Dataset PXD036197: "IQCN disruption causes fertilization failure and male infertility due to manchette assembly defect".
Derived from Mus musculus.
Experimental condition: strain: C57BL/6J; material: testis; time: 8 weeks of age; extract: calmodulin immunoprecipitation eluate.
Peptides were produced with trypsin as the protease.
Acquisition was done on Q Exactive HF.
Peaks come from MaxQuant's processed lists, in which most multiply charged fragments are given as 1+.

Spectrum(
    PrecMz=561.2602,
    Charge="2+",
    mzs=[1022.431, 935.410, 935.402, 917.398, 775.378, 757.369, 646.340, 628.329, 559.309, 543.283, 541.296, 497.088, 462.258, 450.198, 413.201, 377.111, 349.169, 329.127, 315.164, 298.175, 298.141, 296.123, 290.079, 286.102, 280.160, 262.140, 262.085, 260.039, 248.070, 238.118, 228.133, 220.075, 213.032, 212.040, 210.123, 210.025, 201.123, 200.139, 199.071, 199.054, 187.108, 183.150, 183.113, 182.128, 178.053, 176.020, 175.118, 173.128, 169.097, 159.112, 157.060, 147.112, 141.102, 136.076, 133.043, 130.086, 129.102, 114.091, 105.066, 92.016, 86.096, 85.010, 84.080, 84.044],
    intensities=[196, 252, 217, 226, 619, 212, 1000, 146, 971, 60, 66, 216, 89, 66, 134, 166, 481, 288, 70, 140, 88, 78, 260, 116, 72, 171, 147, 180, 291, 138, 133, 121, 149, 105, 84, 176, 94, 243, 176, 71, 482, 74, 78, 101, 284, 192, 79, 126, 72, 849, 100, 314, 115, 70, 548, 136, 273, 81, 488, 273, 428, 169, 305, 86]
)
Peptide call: VSC[Carbamidomethyl]ESPLSDK
Estimated confidence: 99%
Mods: carbamidomethylation on C3 | Chemical formula: C45H76N12O19S | Intensity explained: 70% | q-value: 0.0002 | Peptide ends: one end was not made by the enzyme
Annotated peaks: y6 (646.340), y5 (559.309), a2 (159.112), y7 (775.378), Imm-C(cam) (133.043), b2 (187.108), y3 (349.169), Imm-L/I (86.096), y1 (147.112), Imm-K-NH3 (84.080), int. SC[Carbamidomethyl] (248.070), b3-H2O (329.127), y1-H2O (129.102), int. C[Carbamidomethyl]E (290.079), y8 (935.410), y8-H2O (917.398), y7-H2O (757.369), y9 (1022.431), y2 (262.140), int. SC[Carbamidomethyl]E (377.111), int. C[Carbamidomethyl]E-CO (262.085), y6-H2O (628.329), int. SPL (298.175), y1-NH3 (130.086), int. PLSD (413.201), int. LS-CO (173.128), int. SC[Carbamidomethyl]-CO (220.075), int. LS (201.123), y4 (462.258), Imm-E-H2O (84.044), int. LS-H2O (183.113), y5++ (280.160), b2-H2O (169.097), y6-NH3++ (315.164), y5-H2O (541.296)